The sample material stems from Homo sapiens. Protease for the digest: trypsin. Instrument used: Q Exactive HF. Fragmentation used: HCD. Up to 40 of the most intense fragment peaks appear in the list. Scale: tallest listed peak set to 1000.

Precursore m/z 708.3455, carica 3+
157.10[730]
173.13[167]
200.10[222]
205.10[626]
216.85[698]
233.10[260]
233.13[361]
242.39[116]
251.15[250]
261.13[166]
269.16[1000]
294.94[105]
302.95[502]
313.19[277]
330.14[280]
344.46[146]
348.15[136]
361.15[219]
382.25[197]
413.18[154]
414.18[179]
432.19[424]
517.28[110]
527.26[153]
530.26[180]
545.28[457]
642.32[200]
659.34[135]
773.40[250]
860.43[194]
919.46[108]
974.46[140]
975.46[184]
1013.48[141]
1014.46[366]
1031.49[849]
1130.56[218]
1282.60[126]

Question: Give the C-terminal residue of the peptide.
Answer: Residue: leucine or isoleucine (L/I).

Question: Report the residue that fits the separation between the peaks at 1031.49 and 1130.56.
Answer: The step is 99.07; valine (V) has residue mass 99.07 and matches it.

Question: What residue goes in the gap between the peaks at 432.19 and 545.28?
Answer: The difference is 113.09, which corresponds to leucine or isoleucine (L/I), residue mass 113.08.

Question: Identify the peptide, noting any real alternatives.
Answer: TMQALPYSTVGNSNNYLHL
Probability correct: 0.99

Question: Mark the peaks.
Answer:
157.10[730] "int VG"
173.13[167] "?"
200.10[222] "int QA"
205.10[626] "a2"
216.85[698] "?"
233.10[260] "b2"
233.13[361] "int PY-CO"
242.39[116] "?"
251.15[250] "y2-H2O"
261.13[166] "int PY"
269.16[1000] "y2"
294.94[105] "?"
302.95[502] "?"
313.19[277] "int QAL"
330.14[280] "?"
344.46[146] "?"
348.15[136] "?"
361.15[219] "b3"
382.25[197] "y3"
413.18[154] "?"
414.18[179] "b4-H2O"
432.19[424] "b4"
517.28[110] "?"
527.26[153] "b5-H2O"
530.26[180] "?"
545.28[457] "b5"
642.32[200] "?"
659.34[135] "?"
773.40[250] "y6"
860.43[194] "y7"
919.46[108] "?"
974.46[140] "y8"
975.46[184] "b9-H2O"
1013.48[141] "y9-H2O"
1014.46[366] "y9-NH3"
1031.49[849] "y9"
1130.56[218] "y10"
1282.60[126] "?"

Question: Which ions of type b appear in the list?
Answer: b2, b3, b4 and b5.